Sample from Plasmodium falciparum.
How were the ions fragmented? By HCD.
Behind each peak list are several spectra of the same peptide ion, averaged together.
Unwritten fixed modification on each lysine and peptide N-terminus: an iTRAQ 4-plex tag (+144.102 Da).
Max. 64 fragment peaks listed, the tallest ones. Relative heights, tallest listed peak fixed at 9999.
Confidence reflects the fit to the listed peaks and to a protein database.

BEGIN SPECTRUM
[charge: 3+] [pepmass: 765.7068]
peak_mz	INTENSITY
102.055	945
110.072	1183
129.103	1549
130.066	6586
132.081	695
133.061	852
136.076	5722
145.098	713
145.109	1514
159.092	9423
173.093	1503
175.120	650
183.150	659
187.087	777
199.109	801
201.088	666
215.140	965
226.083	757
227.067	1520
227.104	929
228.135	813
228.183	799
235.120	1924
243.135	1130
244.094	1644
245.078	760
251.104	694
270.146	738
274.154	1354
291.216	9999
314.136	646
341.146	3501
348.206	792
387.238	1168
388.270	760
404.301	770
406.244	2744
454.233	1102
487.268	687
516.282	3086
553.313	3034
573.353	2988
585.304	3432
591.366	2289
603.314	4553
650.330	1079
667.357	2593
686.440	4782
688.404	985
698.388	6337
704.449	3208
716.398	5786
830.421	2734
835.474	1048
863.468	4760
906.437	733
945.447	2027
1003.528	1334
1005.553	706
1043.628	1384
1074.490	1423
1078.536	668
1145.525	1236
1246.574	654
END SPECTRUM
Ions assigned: 291.22: y1+ +K; 406.24: y2+ +D; 553.31: y3+ +F; 667.36: y4+ +N; 830.42: y5+ +Y; 945.45: y6+ +D; 1074.49: y7+ +E; 1145.53: y8+ +A; 1246.57: y9+ +T; 274.15: b1+ +E; 387.24: b2+ +I; 516.28: b3+ +E; 603.31: b4+ +S; 716.40: b5+ +L; 863.47: b6+ +F; 650.33: y4-NH3+; 585.30: b4-H2O+; 698.39: b5-H2O+; 688.40: a5+; 835.47: a6+; 145.10: internal TA-CO; 173.09: internal TA; 201.09: internal AE; 215.14: internal IE-CO; 227.07: internal ED-H2O; 243.14: internal IE; 245.08: internal ED; 102.06: imm(E); 136.08: imm(Y); 159.09: imm(W); 145.11: cleaved tag
Proposed sequence: EIESLFWTAEDYNFDK
Reliability: 99%
Molecular formula: C101[13C]6H151N21[15N]2O33